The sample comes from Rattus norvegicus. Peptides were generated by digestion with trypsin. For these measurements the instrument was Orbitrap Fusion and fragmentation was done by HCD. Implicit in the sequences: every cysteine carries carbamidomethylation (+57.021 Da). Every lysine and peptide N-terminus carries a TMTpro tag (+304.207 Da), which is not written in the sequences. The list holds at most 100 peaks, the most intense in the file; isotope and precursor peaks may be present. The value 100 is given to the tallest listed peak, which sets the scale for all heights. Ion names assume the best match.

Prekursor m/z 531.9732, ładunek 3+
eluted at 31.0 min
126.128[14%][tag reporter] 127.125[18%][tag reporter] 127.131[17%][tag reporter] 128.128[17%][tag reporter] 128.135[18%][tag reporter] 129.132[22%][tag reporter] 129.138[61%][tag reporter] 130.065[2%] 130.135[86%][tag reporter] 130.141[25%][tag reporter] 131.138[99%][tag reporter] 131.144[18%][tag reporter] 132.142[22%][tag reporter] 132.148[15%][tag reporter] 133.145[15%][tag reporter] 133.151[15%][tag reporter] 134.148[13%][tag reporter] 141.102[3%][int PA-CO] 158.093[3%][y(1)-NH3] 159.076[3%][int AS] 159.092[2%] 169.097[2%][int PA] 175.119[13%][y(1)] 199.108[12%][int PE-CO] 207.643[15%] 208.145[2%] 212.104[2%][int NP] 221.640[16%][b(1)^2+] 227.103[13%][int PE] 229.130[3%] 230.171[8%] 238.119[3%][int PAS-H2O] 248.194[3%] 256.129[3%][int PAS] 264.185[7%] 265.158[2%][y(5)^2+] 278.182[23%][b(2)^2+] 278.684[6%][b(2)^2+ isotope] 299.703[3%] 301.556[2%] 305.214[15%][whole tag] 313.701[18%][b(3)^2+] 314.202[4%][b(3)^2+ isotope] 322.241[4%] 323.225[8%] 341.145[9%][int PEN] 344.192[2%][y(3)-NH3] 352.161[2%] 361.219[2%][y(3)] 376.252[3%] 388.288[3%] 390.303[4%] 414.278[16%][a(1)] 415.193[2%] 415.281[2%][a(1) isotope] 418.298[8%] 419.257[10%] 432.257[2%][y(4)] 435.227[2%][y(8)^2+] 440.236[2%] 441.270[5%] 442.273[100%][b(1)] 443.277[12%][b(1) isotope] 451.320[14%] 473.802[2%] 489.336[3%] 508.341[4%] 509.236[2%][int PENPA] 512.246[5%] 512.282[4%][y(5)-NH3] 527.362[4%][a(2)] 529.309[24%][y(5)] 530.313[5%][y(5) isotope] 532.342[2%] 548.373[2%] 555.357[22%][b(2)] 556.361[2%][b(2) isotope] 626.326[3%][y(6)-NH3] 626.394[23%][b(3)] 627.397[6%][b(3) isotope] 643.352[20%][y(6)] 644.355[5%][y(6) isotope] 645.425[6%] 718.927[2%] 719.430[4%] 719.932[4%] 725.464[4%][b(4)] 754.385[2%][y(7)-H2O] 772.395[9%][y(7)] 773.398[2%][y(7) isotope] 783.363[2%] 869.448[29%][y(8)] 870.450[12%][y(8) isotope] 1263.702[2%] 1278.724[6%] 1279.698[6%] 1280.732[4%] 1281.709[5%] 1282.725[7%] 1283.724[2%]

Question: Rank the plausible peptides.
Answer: HLAVPENPASVR
Probability correct: 99%

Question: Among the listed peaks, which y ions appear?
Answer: y1, y3, y4, y5, y6, y7 and y8.

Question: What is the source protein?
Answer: Neuropeptide Y receptor type 5 (Npy5r, Q63634), residues 308 to 319 (shared; other genes: 1).

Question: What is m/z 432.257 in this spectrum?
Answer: You are looking at y(4) at m/z 432.257, which corresponds to the last 4 residues (ASVR), charge 1+.

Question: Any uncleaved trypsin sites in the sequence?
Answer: No missed sites.